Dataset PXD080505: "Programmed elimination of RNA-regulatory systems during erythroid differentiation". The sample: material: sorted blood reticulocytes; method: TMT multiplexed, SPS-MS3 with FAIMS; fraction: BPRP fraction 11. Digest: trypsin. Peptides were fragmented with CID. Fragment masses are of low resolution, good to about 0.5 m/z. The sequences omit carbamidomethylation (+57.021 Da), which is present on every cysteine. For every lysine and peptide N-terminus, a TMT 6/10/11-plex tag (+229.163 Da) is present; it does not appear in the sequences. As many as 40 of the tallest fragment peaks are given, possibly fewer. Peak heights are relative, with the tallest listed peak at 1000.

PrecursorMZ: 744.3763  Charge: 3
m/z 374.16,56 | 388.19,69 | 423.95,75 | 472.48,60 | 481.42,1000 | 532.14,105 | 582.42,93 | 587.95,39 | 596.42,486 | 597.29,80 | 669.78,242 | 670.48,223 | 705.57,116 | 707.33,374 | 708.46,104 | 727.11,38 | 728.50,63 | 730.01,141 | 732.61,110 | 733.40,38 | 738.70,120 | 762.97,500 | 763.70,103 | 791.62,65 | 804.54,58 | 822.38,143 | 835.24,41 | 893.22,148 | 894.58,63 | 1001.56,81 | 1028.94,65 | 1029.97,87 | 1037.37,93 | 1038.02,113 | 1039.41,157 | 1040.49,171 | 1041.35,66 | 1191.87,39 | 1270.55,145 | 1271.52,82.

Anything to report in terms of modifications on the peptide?
No.

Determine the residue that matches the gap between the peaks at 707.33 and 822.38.
Subtraction gives 115.05, which matches the residue mass of aspartate (D) (115.03).

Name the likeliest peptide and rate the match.
KSTADTEFADGSTTGER
How sure: very strong, 99%

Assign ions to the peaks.
b3 2+	388.19
b4 2+	423.95
b5 2+	481.42
b6 2+	532.14
b7 2+	596.42
b8 2+	669.78
b9 2+	705.57
y7	707.33
y7 iso1	708.46
p-H2O 3+	738.70
b10 2+	762.97
b11 2+	791.62
y8	822.38
b12 2+	835.24
b16 2+	1028.94
y10	1040.49
y10 iso1	1041.35
y12	1270.55
y12 iso1	1271.52

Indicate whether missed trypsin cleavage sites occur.
1, after K1.